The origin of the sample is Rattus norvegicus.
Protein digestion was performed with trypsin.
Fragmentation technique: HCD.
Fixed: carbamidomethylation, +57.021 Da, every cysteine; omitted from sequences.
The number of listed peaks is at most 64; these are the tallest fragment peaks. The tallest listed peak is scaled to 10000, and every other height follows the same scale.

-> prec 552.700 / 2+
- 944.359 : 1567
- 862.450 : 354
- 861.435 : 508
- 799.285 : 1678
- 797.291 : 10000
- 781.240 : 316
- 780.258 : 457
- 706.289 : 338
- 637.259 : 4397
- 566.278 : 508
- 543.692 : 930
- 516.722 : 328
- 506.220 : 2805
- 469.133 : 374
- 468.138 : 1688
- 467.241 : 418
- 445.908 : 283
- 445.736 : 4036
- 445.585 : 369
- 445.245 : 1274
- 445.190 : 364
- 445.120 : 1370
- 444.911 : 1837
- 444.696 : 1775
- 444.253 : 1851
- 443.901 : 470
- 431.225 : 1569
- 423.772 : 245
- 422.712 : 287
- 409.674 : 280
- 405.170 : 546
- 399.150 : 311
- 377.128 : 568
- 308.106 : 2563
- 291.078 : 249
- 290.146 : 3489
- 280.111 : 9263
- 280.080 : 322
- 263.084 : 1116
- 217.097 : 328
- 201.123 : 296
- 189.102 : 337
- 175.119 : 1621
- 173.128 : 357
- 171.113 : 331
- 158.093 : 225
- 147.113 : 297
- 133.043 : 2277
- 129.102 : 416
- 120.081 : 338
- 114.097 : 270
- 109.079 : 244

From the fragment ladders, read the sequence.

The precursor ion at m/z 552.700 carries charge 2+, so its neutral mass is 1103.385 Da.

Start at 19.018 (water plus a proton) and follow the y series from the C-terminus:
y1 175.119: +156.101 = R
y2 290.146: +115.027 = D
y3 405.170: +115.024 = D
y4 506.220: +101.050 = T
y5 637.259: +131.039 = M
y6 797.291: +160.032 = C(+57.02)
y7 944.359: +147.068 = F
End of the y ladder to MH+: 160.03 = C(+57.02)

b series (read from the N-terminus; start 1.007, a proton):
b2 308.106: +307.099 = perhaps C(+57.02) + F (order unknown)
b3 468.138: +160.032 = C(+57.02)

It matches CFCMTDDR, which is 1103.383 Da by calculation.

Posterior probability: 0.99
Peak annotations: 120.081 = imm(F) | 133.043 = a1 | 158.093 = y1-NH3 | 175.119 = y1 | 280.111 = a2 | 290.146 = y2 | 308.106 = b2 | 399.150 = y6²⁺ | 405.170 = y3 | 468.138 = b3 | 506.220 = y4 | 543.692 = parent-H2O²⁺ | 637.259 = y5 | 780.258 = y6-NH3 | 797.291 = y6 | 944.359 = y7